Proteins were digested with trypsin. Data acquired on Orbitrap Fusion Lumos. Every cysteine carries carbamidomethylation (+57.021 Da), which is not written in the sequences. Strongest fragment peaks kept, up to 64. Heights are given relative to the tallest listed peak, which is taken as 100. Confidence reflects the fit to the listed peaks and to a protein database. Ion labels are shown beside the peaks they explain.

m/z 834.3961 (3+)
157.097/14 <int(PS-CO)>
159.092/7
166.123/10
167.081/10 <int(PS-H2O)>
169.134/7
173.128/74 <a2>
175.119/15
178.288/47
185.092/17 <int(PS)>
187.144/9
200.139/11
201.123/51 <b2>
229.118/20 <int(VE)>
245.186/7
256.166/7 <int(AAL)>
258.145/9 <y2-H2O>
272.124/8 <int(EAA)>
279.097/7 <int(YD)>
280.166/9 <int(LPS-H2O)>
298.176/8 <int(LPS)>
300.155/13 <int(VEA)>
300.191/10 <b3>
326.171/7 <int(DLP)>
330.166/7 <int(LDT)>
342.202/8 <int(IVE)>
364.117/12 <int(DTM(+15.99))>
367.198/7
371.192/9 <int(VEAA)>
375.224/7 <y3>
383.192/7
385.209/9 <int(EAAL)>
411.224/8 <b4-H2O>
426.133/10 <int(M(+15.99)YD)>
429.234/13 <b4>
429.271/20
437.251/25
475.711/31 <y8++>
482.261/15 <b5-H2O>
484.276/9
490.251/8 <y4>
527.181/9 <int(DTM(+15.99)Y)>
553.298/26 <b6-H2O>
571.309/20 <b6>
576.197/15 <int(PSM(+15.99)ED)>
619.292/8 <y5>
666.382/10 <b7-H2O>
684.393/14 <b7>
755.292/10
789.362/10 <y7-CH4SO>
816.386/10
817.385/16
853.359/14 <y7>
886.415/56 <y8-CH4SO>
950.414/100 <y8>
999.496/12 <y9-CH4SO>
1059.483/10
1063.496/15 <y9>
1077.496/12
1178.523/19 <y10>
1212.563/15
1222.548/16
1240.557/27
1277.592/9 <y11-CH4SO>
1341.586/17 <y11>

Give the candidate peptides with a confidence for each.
SIVEAALLDTM(+15.99)YDLPSM(+15.99)EDVEK
Conf.: confident

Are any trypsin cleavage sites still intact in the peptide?
No.

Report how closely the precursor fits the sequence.
m/z (calc) = 834.3940; error = +2.6 ppm.

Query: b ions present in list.
b2, b3, b4, b6 and b7.